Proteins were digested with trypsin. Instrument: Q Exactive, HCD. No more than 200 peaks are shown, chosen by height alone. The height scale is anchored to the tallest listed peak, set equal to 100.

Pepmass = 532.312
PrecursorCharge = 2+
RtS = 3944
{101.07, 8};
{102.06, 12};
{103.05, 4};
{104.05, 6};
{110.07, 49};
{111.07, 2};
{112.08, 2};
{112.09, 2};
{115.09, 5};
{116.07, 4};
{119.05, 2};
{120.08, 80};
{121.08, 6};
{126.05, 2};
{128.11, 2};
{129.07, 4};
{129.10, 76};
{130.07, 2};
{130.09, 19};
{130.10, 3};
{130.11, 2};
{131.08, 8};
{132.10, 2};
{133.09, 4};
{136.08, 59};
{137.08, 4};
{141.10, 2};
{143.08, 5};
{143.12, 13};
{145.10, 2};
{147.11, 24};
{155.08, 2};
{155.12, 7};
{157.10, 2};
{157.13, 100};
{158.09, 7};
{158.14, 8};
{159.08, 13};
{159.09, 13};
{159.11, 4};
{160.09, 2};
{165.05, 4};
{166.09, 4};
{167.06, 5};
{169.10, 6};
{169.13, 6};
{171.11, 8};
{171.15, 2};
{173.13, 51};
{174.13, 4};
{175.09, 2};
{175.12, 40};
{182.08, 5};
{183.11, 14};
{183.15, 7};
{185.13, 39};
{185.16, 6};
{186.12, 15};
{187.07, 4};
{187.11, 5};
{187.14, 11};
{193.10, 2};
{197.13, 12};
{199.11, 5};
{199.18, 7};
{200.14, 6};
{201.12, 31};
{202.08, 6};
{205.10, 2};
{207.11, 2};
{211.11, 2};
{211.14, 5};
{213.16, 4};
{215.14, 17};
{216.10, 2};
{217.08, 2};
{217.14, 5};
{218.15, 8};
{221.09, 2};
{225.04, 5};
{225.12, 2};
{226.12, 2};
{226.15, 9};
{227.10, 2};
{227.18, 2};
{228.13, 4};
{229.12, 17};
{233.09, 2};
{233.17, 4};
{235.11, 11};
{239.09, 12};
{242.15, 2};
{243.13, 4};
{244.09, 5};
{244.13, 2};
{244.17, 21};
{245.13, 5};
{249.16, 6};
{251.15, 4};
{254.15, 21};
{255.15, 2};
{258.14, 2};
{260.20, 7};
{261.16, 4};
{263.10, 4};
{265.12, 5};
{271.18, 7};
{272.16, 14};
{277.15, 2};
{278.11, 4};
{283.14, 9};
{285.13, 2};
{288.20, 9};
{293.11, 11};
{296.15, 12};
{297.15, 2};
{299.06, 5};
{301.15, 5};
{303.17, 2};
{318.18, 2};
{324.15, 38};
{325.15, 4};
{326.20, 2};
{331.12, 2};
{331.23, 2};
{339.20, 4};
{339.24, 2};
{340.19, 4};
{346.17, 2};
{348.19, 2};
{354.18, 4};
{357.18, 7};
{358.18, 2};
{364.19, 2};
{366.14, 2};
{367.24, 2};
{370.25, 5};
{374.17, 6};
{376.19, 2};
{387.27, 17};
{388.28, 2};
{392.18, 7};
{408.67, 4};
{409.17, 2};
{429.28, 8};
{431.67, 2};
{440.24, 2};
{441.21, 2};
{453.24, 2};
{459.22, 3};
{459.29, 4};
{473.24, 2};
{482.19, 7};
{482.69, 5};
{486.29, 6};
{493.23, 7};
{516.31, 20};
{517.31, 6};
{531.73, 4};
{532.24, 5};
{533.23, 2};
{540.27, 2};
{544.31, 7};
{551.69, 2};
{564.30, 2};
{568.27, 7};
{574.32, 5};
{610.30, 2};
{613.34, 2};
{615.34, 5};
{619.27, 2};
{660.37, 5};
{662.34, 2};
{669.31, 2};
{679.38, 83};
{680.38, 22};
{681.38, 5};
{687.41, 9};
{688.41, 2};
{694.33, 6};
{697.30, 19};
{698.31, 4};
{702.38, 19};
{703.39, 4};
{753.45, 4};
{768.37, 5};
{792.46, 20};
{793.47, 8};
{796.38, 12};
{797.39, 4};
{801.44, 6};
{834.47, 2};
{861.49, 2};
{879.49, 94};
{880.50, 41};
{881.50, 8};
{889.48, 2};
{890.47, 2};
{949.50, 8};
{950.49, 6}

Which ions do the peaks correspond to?
175.12 y1
288.20 y2
387.27 y3
516.31 y4
679.38 y5
340.19 y5²⁺
792.46 y6
879.49 y7
185.13 b2
272.16 b3
158.09 y1-NH3
271.18 y2-NH3
370.25 y3-NH3
861.49 y7-H2O
254.15 b3-H2O
367.24 b4-H2O
157.13 a2
244.17 a3
346.17 SIY-H2O internal
364.19 SIY internal
374.17 YEV-H2O internal
392.18 YEV internal
493.23 SIYE internal
102.06 E immonium
112.09 R-NH3 immonium
136.08 Y immonium
137.08 Y immonium isotope
158.14 a2 isotope
255.15 b3-H2O isotope
388.28 y3 isotope
517.31 y4 isotope
680.38 y5 isotope
681.38 y5 2nd isotope
793.47 y6 isotope
880.50 y7 isotope
881.50 y7 2nd isotope

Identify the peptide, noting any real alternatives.
ALSIYEVLR
Posterior probability: 99%

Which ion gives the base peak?
Ion a2 is the peak at m/z 157.13: the first 2 residues (AL), charge 1+, minus CO.

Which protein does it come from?
Nucleosome-remodeling factor subunit NURF301 (E(bx), Q9W0T1), residues 194 to 202.